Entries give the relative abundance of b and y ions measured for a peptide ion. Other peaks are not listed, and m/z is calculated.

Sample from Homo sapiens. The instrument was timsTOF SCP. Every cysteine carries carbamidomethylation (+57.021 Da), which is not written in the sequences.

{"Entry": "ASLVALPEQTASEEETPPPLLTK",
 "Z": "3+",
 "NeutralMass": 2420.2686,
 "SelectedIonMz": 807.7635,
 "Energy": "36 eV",
 "mz": [248.160,272.160,371.229,383.247,433.771,442.266,555.350,571.381,652.403,668.434,765.487,820.923,866.535,909.504,933.970,995.577,1124.620,1297.663,1340.694,1555.749],
 "intensity": [73,89,53,82,40,75,56,22,38,15,100,6,37,43,82,52,30,28,62,27],
 "annotation": ["y2","b3","b4","y7++","y8++","b5","b6","y5","b7","y6","y7","y15++","y8","b9","y17++","y9","y10","b13","y12","b15"]}

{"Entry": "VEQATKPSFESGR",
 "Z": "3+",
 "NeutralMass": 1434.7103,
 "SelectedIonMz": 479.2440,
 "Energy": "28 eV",
 "mz": [229.118,232.140,319.172,329.182,357.177,390.188,421.224,428.214,448.215,454.235,494.759,504.759,540.278,559.280,595.283,604.307,668.828,682.315,779.368,907.463,1008.511,1079.548],
 "intensity": [7,3,10,5,9,16,4,8,28,24,4,10,17,4,23,18,14,37,100,7,6,5],
 "annotation": ["b2","y2","y3","b6++","b3","y7++","b8++","b4","y4","y8++","b9++","y9++","y10++","b10++","y5","y11++","y12++","y6","y7","y8","y9","y10"]}

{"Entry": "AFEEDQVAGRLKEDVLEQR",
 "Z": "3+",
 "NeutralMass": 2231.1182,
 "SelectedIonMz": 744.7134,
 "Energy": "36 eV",
 "mz": [303.178,348.155,432.220,444.725,477.198,545.304,552.259,592.225,608.801,644.373,671.875,672.849,707.394,737.370,756.928,794.884,819.352,820.958,844.418,878.471,888.442,890.389,942.992,1007.514],
 "intensity": [71,32,32,60,52,18,71,50,58,51,36,64,66,77,36,45,6,71,75,15,45,45,87,100],
 "annotation": ["y2","b3","y3","y7++","b4","y4","b10++","b5","b11++","y5","y11++","b12++","y12++","b13++","y13++","b14++","b7","y14++","b15++","y15++","y7","b8","y16++","y17++"]}

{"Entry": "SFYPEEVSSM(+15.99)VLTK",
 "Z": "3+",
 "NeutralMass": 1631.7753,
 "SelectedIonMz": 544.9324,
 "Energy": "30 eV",
 "mz": [235.108,361.245,398.171,460.313,495.224,607.348,694.380,699.845,753.309,781.412,880.481,1138.566],
 "intensity": [63,66,22,65,41,48,31,59,59,100,46,56],
 "annotation": ["b2","y3","b3","y4","b4","y5","y6","y12++","b6","y7","y8","y10"]}

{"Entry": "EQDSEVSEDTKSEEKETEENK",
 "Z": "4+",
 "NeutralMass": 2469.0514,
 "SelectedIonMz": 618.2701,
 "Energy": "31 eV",
 "mz": [261.156,373.135,390.198,503.738,519.241,611.775,620.289,726.347,749.331,775.310,783.860,848.381,891.897,941.432,1005.953,1006.469,1135.511,1222.543],
 "intensity": [50,62,49,73,46,100,48,52,80,52,17,74,65,62,73,59,41,14],
 "annotation": ["y2","b3","y3","y8++","y4","y10++","y5","y12++","y6","b7","y13++","y14++","y15++","y16++","y17++","y8","y9","y10"]}

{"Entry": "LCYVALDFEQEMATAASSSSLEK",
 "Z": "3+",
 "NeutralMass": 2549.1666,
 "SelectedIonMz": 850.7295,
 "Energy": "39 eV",
 "mz": [274.122,389.239,437.185,476.271,490.748,536.254,563.304,607.291,650.336,720.375,737.368,808.405,835.402,879.442,972.449,980.490,982.470,1051.527,1111.513,1139.033,1182.567,1239.571,1311.610,1368.614],
 "intensity": [48,48,29,39,40,26,41,100,28,33,63,55,57,40,31,36,41,31,49,31,27,12,23,20],
 "annotation": ["b2","y3","b3","y4","y10++","b4","y5","b5","y6","b6","y7","y8","b7","y9","y18++","y10","b8","y11","b9","y21++","y12","b10","y13","b11"]}

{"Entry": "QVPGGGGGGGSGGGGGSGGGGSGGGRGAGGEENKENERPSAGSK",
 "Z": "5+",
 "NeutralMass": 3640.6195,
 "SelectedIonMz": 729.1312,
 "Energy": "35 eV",
 "mz": [291.166,362.203,382.208,439.230,496.251,546.288,553.273,610.294,724.337,811.369,831.432,868.391,982.434,1015.486,1096.477,1201.556],
 "intensity": [87,100,59,76,31,47,63,71,86,69,64,16,41,46,53,61],
 "annotation": ["y3","y4","b4","b5","b6","y6","b7","b8","b10","b11","y8","b12","b14","y20++","b16","y26++"]}

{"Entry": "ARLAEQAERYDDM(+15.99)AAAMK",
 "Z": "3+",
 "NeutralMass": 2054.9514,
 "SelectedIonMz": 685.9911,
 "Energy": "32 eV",
 "mz": [349.190,491.265,541.309,594.263,594.810,638.300,652.323,669.368,709.837,783.354,818.873,854.391,858.372,889.910,955.430,1387.598],
 "intensity": [44,76,50,58,43,30,100,16,46,15,70,50,39,47,50,21],
 "annotation": ["y3","y5","b5","y10++","b10++","y6","b11++","b6","b12++","b13++","b14++","b15++","y15++","b16++","b17++","y12"]}

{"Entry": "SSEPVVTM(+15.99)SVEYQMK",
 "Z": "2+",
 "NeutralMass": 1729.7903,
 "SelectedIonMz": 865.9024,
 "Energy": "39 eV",
 "mz": [304.114,401.167,406.212,500.235,569.275,599.304,698.318,797.386,847.387,1132.501,1231.570],
 "intensity": [88,88,61,56,100,45,30,55,59,30,48],
 "annotation": ["b3","b4","y3","b5","y4","b6","y5","y6","b8","y9","y10"]}

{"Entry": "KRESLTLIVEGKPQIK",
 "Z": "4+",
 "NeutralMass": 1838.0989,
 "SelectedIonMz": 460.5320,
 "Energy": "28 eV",
 "mz": [260.197,388.255,414.751,449.771,485.308,501.278,506.314,614.362,670.425,715.410,799.467,828.494,847.004,898.536],
 "intensity": [100,53,82,59,56,48,54,41,72,12,57,31,6,33],
 "annotation": ["y2","y3","b7++","y8++","y4","b4","y9++","b5","y6","b6","y7","b7","b15++","y8"]}

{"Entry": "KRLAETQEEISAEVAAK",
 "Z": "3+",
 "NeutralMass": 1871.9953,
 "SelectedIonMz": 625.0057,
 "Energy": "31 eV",
 "mz": [338.187,388.255,394.729,398.287,414.240,469.325,478.762,517.298,523.772,543.283,587.801,588.335,598.367,599.825,638.325,643.341,675.367,699.415,743.381,788.451,792.915,827.473,828.434,863.952,917.494,956.516,1046.536,1085.559,1174.595,1198.643],
 "intensity": [8,89,51,62,71,73,93,51,45,66,73,72,48,100,54,82,94,83,49,62,18,77,72,39,62,51,43,49,12,56],
 "annotation": ["y7++","y4","y8++","b3","b7++","b4","b8++","y5","y10++","b9++","y11++","y6","b5","b10++","y12++","b11++","y7","b6","b13++","y8","b14++","b7","b15++","b16++","y9","b8","y10","b9","y11","b10"]}

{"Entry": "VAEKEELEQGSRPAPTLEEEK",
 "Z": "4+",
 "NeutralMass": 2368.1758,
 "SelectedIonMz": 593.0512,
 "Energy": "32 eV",
 "mz": [276.155,324.166,400.213,405.198,423.216,464.735,534.241,557.293,585.312,628.828,647.325,657.338,686.336,721.368,748.372,762.886,785.889,799.420,811.413,842.431,845.425,906.952,928.462,971.474,1013.515,1200.574],
 "intensity": [54,100,47,37,70,59,62,39,51,60,49,67,50,96,32,53,58,58,38,64,50,57,32,40,53,27],
 "annotation": ["y2","y5++","b7++","y3","y7++","b8++","y4","b5","y10++","y11++","y5","y12++","b6","y13++","y6","b14++","y14++","b7","b15++","y15++","y7","y16++","b8","y17++","y9","b11"]}

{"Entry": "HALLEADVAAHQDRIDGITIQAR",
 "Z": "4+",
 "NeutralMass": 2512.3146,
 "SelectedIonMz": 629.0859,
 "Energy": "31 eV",
 "mz": [322.187,374.215,425.227,435.271,460.745,487.299,564.314,564.793,571.836,588.346,628.823,629.349,635.351,686.336,693.378,750.378,758.452,761.908,764.387,797.426,820.929,832.945,849.446,882.479,920.484,939.993,963.495,975.511,991.521,1040.032],
 "intensity": [86,53,63,26,33,59,75,38,43,50,5,57,39,50,100,100,38,46,26,56,33,76,42,35,42,50,35,48,52,43],
 "annotation": ["b3","y3","b8++","b4","b9++","y4","b5","b11++","y10++","y5","b12++","y11++","b6","b13++","y12++","b7","y7","y13++","b14++","y14++","b15++","y15++","b8","y16++","b9","y17++","b18++","y18++","b10","y19++"]}

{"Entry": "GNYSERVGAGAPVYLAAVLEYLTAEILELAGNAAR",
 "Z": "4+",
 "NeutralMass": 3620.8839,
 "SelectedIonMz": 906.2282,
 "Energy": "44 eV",
 "mz": [317.193,431.236,488.258,559.295,629.812,672.379,711.344,767.886,801.421,803.405,806.379,838.923,888.457,914.505,944.999,1027.589,1062.496,1156.632,1258.617],
 "intensity": [54,91,64,100,85,87,33,60,41,88,73,60,69,18,85,44,23,35,44],
 "annotation": ["y3","y4","y5","y6","b13++","y7","b14++","b15++","y8","b16++","b7","b17++","b18++","y9","b19++","y10","b11","y11","b13"]}